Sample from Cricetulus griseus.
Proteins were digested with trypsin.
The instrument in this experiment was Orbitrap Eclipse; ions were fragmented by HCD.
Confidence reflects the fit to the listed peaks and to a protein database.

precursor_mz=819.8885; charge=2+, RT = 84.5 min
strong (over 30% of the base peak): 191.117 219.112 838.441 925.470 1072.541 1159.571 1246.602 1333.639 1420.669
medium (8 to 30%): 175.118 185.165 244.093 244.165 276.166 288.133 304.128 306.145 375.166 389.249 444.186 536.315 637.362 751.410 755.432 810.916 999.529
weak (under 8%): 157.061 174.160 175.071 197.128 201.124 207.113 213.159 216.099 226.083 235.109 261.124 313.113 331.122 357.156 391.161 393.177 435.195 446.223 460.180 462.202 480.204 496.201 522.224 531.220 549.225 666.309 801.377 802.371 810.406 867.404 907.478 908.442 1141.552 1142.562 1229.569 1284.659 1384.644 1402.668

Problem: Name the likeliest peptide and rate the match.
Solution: AFSSSSFSSNTFLTR
Estimated confidence: 0.99

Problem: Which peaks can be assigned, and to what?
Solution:
| m/z | ion |
|---|---|
| 157.061 | int(SS-H2O) |
| 175.071 | int(SS) |
| 175.118 | y1 |
| 191.117 | a2 |
| 207.113 | int(FS-CO) |
| 216.099 | int(NT) |
| 219.112 | b2 |
| 235.109 | int(FS) |
| 276.166 | y2 |
| 288.133 | b3-H2O |
| 306.145 | b3 |
| 375.166 | b4-H2O |
| 389.249 | y3 |
| 393.177 | b4 |
| 462.202 | b5-H2O |
| 480.204 | b5 |
| 536.315 | y4 |
| 549.225 | b6-H2O |
| 637.362 | y5 |
| 751.410 | y6 |
| 838.441 | y7 |
| 908.442 | y8-NH3 |
| 925.470 | y8 |
| 1072.541 | y9 |
| 1141.552 | y10-H2O |
| 1142.562 | y10-H2O M+1 |
| 1159.571 | y10 |
| 1229.569 | y11-NH3 |
| 1246.602 | y11 |
| 1333.639 | y12 |
| 1402.668 | y13-H2O |
| 1420.669 | y13 |

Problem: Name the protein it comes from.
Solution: Ran GTPase-activating protein 1 (Rangap1, A0A9J7FLS2), residues 500 to 514.

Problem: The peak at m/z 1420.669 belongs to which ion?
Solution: m/z 1420.669 is y13: the last 13 residues (SSSSFSSNTFLTR), charge 1+.